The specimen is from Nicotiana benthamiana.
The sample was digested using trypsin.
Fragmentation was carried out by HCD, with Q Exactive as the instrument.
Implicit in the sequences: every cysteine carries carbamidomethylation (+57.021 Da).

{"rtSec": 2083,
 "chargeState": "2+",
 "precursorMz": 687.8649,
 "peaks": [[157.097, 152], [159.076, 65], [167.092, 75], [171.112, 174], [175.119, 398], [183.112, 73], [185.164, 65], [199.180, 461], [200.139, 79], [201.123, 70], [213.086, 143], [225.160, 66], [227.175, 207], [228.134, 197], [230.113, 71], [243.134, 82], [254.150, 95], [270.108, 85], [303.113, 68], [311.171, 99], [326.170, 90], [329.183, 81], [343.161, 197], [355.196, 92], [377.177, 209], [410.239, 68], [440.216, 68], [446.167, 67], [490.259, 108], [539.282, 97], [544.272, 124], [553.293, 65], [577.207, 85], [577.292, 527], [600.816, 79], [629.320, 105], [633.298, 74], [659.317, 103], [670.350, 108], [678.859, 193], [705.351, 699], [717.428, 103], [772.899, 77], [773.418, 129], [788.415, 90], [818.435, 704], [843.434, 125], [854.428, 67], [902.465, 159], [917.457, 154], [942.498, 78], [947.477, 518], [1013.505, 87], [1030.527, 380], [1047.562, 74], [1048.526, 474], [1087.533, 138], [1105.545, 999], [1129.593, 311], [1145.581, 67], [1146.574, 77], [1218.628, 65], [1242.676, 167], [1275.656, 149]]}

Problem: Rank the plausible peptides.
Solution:
#1 VGLGTELQSLSDR, secure

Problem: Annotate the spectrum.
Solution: 157.097 = b2, 159.076 = GT internal, 171.112 = GL internal, 175.119 = y1, 183.112 = SL-H2O internal, 201.123 = SL internal, 228.134 = GLG internal, 243.134 = EL internal, 311.171 = LQS-H2O internal, 329.183 = LQS internal, 377.177 = y3, 410.239 = b5-H2O, 490.259 = y4, 539.282 = b6-H2O, 544.272 = y10-H2O^2, 577.292 = y5, 600.816 = y11-H2O^2, 629.320 = y12-H2O^2, 678.859 = parent-H2O^2, 705.351 = y6, 818.435 = y7, 947.477 = y8, 1048.526 = y9, 1087.533 = y10-H2O, 1105.545 = y10, 1218.628 = y11, 1275.656 = y12
Likely interfering peptide: LLEYGNMLVQEQENVKR (3+, m/z 688.36): 227.175 = b2, 902.465 = y7, 1030.527 = y8, 1129.593 = y9, 1242.676 = y10